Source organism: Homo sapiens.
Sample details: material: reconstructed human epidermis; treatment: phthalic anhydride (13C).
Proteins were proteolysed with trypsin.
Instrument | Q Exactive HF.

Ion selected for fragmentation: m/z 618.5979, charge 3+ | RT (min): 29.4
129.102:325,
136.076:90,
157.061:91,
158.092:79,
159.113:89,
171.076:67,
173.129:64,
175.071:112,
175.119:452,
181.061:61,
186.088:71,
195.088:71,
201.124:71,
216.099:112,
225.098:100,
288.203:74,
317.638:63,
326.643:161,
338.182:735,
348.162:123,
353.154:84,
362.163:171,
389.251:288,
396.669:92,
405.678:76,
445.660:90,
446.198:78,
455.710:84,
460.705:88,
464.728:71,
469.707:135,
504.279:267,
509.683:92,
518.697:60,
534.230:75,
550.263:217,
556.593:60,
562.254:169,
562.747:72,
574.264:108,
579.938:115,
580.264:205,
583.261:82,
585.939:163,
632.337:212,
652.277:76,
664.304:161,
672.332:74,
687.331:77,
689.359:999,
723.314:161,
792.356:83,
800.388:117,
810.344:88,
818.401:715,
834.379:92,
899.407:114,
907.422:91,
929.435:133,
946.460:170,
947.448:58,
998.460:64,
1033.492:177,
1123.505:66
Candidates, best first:
* DSSRHS(ph)ASQEGQDTIR (95%)
Chemical formula: C68H113N26O33P
Precursor error: +1.0 ppm
Share of listed intensity explained: 57%
Bond coverage: 11 of 15
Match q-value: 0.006
From protein: Filaggrin (FLG, P20930)
Observed mass: 1852.772 Da
Marked peaks:
175.119: y1
288.203: y2
389.251: y3
504.279: y4
632.337: y5
689.359: y6
818.401: y7
946.460: y8
1033.492: y9
446.198: b4
583.261: b5
518.697: b9(2+)
158.092: y1-17
672.332: y6-17
800.388: y7-18
929.435: y8-17
464.728: y8-18(2+)
652.277: b6-98
326.643: b6-98(2+)
723.314: b7-98
362.163: b7-98(2+)
810.344: b8-98
405.678: b8-98(2+)
445.660: b8-18(2+)
469.707: b9-98(2+)
534.230: b10-98(2+)
175.071: a2
585.939: prec-98(3+)
186.088: int(GQ)
216.099: int(SQ)